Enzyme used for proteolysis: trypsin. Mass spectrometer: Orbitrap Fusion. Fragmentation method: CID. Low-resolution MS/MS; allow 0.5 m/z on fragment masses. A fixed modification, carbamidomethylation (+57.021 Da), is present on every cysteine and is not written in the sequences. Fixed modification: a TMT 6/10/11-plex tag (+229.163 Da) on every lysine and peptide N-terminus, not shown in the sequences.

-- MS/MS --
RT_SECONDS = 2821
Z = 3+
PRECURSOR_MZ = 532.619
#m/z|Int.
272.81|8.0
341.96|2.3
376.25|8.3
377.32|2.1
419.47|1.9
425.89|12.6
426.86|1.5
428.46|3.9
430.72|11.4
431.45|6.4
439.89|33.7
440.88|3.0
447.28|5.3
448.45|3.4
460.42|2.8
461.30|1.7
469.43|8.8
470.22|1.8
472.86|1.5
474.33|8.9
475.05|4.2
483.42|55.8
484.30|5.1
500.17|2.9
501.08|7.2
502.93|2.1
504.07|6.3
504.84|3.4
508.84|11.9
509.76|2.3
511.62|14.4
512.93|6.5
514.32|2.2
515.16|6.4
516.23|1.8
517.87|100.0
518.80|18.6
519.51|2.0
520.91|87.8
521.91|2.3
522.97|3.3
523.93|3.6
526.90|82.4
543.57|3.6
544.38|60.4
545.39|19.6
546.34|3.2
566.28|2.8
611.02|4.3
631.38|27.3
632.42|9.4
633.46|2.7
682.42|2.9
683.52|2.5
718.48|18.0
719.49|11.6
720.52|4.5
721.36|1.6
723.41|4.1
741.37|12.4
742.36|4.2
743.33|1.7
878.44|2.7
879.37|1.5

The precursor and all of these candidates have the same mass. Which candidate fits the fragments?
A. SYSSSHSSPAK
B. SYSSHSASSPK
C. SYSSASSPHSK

Answer A: SYSSSHSSPAK. Number of matched b and y ions: 14 for A, 9 for B and 3 for C.

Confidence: 0.99
Explained peaks: y1 = 376.25, y2 = 447.28, y3 = 544.38, y3 2+ = 272.81, y4 = 631.38, y5 = 718.48, b5 = 741.37, b6 = 878.44, b6 2+ = 439.89, b7 2+ = 483.42, b6-H2O 2+ = 430.72, b7-H2O 2+ = 474.33, b8-H2O 2+ = 517.87, y1 M+1 = 377.32, y3 M+1 = 545.39, y4 M+1 = 632.42, b5 M+1 = 742.36, b6 M+1 = 879.37